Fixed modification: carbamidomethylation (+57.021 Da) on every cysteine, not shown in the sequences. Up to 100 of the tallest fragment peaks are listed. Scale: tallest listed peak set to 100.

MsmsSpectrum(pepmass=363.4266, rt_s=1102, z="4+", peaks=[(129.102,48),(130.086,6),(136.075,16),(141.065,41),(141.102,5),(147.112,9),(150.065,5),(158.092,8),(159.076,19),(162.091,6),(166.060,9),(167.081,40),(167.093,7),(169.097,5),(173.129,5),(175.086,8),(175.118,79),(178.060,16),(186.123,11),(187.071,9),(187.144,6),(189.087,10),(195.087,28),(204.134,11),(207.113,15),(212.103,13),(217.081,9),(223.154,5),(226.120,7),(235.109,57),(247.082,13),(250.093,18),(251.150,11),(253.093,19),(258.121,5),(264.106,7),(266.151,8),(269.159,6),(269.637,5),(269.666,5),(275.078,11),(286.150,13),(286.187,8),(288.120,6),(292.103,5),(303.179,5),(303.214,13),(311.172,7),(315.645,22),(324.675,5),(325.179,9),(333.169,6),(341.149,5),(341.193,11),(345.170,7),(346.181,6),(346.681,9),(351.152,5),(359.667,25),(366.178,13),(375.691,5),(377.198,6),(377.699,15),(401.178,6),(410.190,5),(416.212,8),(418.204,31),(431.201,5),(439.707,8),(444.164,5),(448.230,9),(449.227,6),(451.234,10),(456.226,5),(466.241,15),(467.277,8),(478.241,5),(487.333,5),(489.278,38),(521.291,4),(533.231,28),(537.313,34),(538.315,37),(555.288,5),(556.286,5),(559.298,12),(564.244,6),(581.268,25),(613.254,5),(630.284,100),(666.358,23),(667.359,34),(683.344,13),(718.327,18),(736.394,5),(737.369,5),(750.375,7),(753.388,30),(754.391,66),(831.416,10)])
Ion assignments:
m/z 175.118: y1+ +R
m/z 303.179: y2+ +Q
m/z 466.241: y3+ +Y
m/z 581.268: y4+ +D
m/z 718.327: y5+ +H
m/z 359.667: y5++
m/z 831.416: y6+ +L
m/z 416.212: y6++
m/z 158.092: y1-NH3+
m/z 286.150: y2-NH3+
m/z 448.230: y3-H2O+
m/z 564.244: y4-NH3+
m/z 351.152: y5-NH3++
m/z 292.103: b3-H2O+
m/z 630.284: b11-NH3++
m/z 311.172: int PNV
m/z 366.178: int LHD
m/z 136.075: immonium Y
Ranked matches:
1. DGHPNVLHDYQR (99%)
Modified residues: none
Elemental formula: C62H91N21O20
Calculated mass: 1449.6749 Da
Matched intensity: 25%
Bonds covered: 6 of 11
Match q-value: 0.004
Species: Mus musculus
Neutral mass: 1449.677 Da

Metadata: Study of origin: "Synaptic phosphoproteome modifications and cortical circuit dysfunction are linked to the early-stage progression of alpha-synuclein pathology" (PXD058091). Organism: Mus musculus. Experimental condition: strain: C57; material: sensorimotor cortex homogenate; treatment: alpha-synuclein preformed fibrils; time: 3 months post-injection; extract: phosphopeptide enrichment (PolyMAC). The proteins underwent trypsin digestion. Acquisition: HCD on Orbitrap Fusion Lumos.